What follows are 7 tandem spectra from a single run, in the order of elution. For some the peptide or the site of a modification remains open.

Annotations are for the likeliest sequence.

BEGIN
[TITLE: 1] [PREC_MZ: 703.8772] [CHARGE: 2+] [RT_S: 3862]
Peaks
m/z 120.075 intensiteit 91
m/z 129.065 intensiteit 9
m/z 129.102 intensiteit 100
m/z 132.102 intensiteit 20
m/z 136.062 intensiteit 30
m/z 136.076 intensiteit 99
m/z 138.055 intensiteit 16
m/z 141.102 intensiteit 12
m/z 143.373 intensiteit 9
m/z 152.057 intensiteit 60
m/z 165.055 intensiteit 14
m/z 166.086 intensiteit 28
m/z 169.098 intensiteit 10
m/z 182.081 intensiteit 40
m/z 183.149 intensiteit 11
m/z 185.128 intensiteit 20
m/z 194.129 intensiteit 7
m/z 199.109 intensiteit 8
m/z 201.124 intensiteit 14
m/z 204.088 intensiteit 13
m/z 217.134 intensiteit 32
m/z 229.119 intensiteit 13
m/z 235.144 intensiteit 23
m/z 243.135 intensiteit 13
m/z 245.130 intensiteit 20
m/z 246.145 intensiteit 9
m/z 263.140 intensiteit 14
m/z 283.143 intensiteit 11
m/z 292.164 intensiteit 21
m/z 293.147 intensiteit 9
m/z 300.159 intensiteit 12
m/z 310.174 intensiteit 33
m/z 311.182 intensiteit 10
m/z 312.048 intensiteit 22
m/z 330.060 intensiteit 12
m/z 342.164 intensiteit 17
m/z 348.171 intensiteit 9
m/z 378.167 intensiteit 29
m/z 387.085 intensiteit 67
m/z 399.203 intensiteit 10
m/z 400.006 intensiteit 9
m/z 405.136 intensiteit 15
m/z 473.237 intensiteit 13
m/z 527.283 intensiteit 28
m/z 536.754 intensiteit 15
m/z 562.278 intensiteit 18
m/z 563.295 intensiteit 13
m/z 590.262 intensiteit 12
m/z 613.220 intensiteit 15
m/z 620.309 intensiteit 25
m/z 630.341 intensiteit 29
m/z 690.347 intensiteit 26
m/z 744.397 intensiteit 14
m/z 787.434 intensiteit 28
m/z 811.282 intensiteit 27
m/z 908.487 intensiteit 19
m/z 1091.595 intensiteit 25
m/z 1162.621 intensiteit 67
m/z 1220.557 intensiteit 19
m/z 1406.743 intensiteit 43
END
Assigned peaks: 182.081 [y1+ +Y], 310.174 [y2+ +K], 473.237 [y3+ +Y], 620.309 [y4+ +F], 1091.595 [y9+], 1162.621 [y10+ +A], 630.341 [y11++ +P], 245.130 [b2+ +FP], 787.434 [b8+], 292.164 [y2-H2O+], 293.147 [y2-NH3+], 217.134 [a2+], 1406.743 [precursor+], 527.283 [int PAGSTL], 136.076 [immonium Y]
Match: FPAGSTLIFYKY (firm, 98%)
Elemental formula: C71H99N13O17
Cleavages seen: 7 of 11
Residues the ladder does not order: G4-I8

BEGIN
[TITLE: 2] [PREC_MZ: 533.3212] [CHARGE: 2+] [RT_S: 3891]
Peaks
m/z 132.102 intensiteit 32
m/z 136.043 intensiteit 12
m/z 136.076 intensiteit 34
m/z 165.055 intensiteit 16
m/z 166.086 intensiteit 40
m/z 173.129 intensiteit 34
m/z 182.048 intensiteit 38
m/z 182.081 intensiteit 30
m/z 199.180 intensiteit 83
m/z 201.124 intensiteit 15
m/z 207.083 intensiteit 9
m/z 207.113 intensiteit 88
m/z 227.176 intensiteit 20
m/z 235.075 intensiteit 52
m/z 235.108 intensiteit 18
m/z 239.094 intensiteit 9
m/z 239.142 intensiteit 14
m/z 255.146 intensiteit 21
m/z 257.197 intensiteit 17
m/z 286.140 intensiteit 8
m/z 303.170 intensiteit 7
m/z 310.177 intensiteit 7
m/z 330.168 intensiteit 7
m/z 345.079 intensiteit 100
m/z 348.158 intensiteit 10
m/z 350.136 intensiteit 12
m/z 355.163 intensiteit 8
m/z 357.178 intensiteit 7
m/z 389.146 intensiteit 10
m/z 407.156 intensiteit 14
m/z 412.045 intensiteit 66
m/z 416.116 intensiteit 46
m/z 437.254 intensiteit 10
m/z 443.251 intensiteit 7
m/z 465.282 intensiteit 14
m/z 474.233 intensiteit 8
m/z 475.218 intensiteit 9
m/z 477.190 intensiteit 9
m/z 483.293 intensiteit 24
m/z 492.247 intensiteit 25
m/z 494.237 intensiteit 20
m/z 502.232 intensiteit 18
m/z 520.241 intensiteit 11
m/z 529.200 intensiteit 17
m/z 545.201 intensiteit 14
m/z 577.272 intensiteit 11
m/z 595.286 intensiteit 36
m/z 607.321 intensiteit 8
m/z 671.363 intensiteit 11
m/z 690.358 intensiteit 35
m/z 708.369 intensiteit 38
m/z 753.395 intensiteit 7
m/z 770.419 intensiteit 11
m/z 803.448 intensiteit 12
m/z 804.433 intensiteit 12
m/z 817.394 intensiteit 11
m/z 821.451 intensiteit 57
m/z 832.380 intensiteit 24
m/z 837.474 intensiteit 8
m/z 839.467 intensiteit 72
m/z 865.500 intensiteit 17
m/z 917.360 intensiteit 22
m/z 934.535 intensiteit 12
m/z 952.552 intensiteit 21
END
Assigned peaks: 132.102 [y1+ +L], 483.293 [y4+ +HTL], 839.467 [y7+ +DQL], 952.552 [y8+ +L], 227.176 [b2+ +LL], 821.451 [b7+], 934.535 [b8+ +L], 465.282 [y4-H2O+], 803.448 [b7-H2O+], 804.433 [b7-NH3+], 199.180 [a2+], 357.178 [int LDQ], 494.237 [int DQLH]
Match: LLDQLHTLL (good, 90%)
Elemental formula: C49H84N12O14
Cleavages seen: 5 of 8
Organism: Homo sapiens
Residues the ladder does not order: D3-L5, H6-T7

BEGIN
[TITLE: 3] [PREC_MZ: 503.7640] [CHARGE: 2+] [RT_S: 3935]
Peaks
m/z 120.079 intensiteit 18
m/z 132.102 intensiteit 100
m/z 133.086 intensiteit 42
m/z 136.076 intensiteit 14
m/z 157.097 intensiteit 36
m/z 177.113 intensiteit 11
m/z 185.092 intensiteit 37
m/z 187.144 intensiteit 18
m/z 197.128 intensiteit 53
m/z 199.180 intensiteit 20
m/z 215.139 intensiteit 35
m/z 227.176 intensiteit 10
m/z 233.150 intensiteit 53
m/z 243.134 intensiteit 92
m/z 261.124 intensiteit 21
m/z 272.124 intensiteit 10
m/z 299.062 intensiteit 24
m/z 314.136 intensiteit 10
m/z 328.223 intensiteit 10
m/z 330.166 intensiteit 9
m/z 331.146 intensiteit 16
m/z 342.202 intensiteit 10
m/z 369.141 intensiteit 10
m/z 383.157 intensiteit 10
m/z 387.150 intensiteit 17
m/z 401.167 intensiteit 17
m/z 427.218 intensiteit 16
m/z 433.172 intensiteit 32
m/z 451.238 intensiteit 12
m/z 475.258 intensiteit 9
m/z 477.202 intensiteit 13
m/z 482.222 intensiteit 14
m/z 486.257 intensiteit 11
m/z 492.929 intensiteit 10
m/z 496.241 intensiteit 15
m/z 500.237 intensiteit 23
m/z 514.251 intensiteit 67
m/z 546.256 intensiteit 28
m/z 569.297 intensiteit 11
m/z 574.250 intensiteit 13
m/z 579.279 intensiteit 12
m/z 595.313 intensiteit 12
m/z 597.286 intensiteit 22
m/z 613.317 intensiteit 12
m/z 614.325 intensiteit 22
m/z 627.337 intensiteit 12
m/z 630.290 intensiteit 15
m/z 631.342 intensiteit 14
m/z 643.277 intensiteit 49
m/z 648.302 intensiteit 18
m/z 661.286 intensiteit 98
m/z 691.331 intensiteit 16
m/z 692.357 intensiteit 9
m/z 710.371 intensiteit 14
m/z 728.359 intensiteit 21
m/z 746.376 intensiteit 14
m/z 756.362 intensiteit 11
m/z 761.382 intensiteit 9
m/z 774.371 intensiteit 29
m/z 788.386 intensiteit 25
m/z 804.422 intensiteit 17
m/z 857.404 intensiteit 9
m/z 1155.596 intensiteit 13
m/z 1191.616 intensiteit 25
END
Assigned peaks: 132.102 [y1+ +L], 233.150 [y2+ +T], 185.092 [b2+ +SP], 272.124 [b3+ +S], 401.167 [b4+ +E], 514.251 [b5+ +L], 661.286 [b6+ +M[Oxidation]], 774.371 [b7+ +L], 215.139 [y2-H2O+], 328.223 [y3-H2O+], 475.258 [y4-H2O+], 804.422 [y7-H2O+], 383.157 [b4-H2O+], 496.241 [b5-H2O+], 597.286 [b6-CH4SO+], 643.277 [b6-H2O+], 710.371 [b7-CH4SO+], 756.362 [b7-H2O+], 857.404 [b8-H2O+], 157.097 [a2+], 486.257 [a5+], 746.376 [a7+], 243.134 [int EL], 314.136 [int PSE], 330.166 [int SEL], 427.218 [int PSEL], 477.202 [int SELM[Oxidation]]
Match: SPSELM[Oxidation]LTL (firm, 99%)
Elemental formula: C43H75N9O16S
Cleavages seen: 7 of 8
Organism: Homo sapiens
Residues the ladder does not order: S1-P2

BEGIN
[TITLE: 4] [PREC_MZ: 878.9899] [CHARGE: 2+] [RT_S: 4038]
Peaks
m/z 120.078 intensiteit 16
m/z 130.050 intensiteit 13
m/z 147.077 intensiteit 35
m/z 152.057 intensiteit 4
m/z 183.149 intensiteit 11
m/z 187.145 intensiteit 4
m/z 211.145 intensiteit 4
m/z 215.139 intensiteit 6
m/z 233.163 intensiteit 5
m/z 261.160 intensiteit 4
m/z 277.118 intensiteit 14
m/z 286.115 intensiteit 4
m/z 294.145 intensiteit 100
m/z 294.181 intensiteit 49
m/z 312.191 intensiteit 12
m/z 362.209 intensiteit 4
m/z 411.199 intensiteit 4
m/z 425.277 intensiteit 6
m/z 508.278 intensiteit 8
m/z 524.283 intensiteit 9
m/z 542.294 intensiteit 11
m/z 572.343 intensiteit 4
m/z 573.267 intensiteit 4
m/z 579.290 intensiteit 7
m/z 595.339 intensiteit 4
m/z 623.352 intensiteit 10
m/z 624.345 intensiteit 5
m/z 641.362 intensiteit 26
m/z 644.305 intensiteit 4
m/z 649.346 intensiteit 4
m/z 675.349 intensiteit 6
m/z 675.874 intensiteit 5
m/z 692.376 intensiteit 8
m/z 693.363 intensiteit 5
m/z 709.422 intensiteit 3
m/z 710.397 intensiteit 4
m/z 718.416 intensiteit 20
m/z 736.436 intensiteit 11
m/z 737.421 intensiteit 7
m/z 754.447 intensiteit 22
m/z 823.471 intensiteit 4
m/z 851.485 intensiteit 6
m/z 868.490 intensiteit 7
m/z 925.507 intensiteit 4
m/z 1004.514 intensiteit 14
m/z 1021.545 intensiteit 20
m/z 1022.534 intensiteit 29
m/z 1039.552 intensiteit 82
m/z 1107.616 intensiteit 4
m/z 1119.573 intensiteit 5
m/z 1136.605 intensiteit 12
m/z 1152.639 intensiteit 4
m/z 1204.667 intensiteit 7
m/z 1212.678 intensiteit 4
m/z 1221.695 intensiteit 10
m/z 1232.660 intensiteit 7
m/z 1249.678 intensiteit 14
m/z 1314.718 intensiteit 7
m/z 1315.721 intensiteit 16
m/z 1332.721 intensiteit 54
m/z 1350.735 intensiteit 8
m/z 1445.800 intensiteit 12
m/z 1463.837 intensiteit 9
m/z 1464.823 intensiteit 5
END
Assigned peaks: none
Match: no peptide assigned

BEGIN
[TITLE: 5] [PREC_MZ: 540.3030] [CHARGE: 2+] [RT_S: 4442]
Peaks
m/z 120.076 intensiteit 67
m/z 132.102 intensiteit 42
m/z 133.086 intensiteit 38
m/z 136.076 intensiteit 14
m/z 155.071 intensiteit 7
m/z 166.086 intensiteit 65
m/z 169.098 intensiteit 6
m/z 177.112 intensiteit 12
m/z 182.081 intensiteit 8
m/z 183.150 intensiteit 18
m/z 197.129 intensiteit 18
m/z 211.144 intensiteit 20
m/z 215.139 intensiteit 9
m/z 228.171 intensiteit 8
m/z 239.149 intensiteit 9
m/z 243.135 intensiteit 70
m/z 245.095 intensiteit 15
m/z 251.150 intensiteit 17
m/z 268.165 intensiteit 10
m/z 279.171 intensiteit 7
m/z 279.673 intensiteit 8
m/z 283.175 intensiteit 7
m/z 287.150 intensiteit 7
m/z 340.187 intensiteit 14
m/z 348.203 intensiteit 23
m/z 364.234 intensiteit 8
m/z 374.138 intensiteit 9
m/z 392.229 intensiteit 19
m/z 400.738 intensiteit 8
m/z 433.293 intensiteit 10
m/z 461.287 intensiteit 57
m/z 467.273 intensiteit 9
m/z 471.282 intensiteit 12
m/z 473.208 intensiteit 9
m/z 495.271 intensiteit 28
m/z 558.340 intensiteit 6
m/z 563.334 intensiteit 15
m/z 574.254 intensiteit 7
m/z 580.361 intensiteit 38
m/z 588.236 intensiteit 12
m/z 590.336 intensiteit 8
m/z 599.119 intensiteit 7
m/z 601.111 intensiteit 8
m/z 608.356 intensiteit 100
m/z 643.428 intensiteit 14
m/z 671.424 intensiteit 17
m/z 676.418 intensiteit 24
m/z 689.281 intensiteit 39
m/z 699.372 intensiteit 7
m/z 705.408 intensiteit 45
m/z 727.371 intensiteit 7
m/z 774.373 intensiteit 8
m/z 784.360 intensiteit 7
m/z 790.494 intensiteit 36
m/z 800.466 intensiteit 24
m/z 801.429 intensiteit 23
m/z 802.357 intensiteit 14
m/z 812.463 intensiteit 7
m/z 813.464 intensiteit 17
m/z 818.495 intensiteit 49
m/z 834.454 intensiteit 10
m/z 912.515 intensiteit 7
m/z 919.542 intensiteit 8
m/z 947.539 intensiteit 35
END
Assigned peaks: 166.086 [y1+ +F], 211.144 [b2+ +LP], 348.203 [b3+ +H], 461.287 [b4+ +L], 558.340 [b5+ +P], 279.673 [b5++], 671.424 [b6+ +L], 800.466 [b7+ +E], 400.738 [b7++], 183.150 [a2+], 433.293 [a4+], 643.428 [a6+]
Match: LPHLPLENF (good, 95%)
Elemental formula: C52H78N12O13
Cleavages seen: 7 of 8
Residues the ladder does not order: L1-P2

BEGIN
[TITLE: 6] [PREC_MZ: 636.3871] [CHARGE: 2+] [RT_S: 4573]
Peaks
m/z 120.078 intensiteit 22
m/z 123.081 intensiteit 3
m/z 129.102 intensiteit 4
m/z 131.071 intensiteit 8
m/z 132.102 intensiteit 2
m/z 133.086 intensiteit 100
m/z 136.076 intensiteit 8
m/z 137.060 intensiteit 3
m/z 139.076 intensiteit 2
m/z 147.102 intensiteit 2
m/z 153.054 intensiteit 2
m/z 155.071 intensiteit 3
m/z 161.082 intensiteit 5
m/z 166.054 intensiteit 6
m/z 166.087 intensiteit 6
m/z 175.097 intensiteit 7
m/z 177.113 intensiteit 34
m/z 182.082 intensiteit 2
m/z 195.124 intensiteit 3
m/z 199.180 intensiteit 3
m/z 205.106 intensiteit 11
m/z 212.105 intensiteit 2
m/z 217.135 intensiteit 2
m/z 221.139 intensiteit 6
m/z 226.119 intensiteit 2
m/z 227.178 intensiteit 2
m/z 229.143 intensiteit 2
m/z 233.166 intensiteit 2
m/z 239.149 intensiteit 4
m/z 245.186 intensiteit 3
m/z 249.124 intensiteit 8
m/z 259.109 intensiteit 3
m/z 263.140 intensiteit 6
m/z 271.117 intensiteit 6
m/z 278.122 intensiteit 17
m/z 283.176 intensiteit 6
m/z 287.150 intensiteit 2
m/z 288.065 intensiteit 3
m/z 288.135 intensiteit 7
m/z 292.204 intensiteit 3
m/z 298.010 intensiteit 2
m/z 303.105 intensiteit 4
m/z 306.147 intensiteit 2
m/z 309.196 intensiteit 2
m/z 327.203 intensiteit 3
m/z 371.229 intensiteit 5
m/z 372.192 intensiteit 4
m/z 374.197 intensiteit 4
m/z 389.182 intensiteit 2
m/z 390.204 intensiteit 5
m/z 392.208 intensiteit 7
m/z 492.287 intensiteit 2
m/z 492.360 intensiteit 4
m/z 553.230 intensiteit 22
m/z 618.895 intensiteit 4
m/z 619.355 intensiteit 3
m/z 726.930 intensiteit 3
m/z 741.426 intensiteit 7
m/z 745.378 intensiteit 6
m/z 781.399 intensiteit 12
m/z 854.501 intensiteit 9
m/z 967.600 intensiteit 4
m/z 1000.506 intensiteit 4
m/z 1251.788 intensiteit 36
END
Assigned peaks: none
Match: no reliable match

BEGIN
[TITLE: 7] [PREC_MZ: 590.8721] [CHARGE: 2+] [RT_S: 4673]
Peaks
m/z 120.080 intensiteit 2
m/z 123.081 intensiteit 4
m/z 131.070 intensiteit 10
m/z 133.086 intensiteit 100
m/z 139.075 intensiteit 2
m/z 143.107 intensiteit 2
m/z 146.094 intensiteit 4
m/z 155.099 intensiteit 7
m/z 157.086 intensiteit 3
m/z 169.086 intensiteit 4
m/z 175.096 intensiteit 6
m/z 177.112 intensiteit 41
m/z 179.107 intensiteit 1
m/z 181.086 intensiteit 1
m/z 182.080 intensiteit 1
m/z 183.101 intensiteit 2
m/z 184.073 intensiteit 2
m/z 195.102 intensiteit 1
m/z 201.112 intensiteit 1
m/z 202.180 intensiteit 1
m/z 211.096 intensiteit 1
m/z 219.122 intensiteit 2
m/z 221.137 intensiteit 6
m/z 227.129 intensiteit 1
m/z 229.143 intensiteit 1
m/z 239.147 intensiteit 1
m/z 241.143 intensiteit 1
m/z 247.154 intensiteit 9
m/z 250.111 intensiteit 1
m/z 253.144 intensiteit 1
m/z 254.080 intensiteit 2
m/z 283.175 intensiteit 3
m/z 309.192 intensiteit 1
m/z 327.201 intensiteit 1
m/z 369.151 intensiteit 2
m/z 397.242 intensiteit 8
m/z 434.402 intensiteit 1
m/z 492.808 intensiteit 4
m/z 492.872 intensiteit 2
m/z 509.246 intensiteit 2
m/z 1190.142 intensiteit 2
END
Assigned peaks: none
Match: not identified

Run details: The sample derives from Homo sapiens. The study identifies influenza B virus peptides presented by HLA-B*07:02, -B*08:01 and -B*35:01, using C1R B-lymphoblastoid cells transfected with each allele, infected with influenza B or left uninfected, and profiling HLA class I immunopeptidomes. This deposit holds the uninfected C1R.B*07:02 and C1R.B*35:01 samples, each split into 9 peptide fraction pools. Sample details: strain: C1R.B*35:01; material: B-lymphoblastoid cells; genotype: transfected with HLA-B*35:01; treatment: uninfected; extract: HLA class I peptides immunopurified with W6/32 antibody; fraction: pool 3. Digestion: none; peptides measured without protease treatment. The instrument used was Q Exactive.